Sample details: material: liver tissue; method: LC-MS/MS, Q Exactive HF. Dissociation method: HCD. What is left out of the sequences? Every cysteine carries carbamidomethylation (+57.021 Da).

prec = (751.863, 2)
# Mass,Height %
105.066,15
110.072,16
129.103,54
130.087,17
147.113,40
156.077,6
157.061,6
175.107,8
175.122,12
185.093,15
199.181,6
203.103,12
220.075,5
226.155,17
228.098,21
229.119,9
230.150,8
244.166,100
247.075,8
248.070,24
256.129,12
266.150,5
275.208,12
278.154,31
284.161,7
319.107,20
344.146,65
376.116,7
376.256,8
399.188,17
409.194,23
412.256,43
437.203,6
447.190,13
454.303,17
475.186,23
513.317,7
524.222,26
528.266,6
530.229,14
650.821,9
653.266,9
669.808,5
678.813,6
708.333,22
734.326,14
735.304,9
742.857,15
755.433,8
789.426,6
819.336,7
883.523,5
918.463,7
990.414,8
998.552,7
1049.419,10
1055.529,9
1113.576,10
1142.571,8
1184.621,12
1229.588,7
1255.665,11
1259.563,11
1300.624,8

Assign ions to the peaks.
129.103 (y1-18), 130.087 (y1-17), 147.113 (y1), 220.075 (a2), 226.155 (y2-18), 244.166 (y2), 248.070 (b2), 319.107 (b3), 399.188 (ATEP internal), 454.303 (y4), 669.808 (b13-18^2), 678.813 (b13^2), 708.333 (y13^2), 742.857 (p-18^2), 755.433 (y7), 819.336 (b8), 883.523 (y8), 998.552 (y9), 1049.419 (b10), 1113.576 (y10), 1184.621 (y11), 1255.665 (y12), 1259.563 (b12)

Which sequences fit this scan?
SCAADDKATEPLPK (near certain, 99%)

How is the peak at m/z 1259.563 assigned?
Ion b12 is the peak at m/z 1259.563: the first 12 residues (SCAADDKATEPL), charge 1+.